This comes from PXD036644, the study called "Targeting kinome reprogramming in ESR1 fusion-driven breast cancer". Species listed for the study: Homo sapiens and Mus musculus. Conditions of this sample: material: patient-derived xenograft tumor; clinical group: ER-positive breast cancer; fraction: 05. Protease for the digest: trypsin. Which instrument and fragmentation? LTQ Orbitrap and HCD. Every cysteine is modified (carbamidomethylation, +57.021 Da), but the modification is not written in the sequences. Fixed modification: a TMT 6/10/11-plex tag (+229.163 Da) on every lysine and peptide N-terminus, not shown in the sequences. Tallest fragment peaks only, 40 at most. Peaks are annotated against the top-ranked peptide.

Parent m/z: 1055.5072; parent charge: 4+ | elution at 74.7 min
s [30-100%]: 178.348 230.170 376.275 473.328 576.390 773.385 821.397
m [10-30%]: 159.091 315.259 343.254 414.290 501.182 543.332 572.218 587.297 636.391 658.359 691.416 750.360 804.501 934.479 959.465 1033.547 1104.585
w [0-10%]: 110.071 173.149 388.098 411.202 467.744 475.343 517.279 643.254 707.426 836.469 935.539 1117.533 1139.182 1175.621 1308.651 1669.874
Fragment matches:
159.09: imm. W
230.17: tag ion
315.26: a1
343.25: b1
376.28: y1
414.29: b2
475.34: y2
517.28: y7-NH3^2+
543.33: b3
576.39: y3
658.36: b4
691.42: y4
773.39: b5
804.50: y5
959.47: b6
1033.55: y7-NH3
1117.53: b8
1139.18: b23^3+
1175.62: y14-H2O^2+
1308.65: y9
Candidate peptides:
1. LAEDDWTGMESEEEN(deam)KKDDEEMDIDTVK [65%]
2. LAEDDWTGMESEEENKKDDEEMDIDTVK with an M+1 precursor [15%]
A deamidated peptide is hard to tell from a heavier isotope of the unmodified one.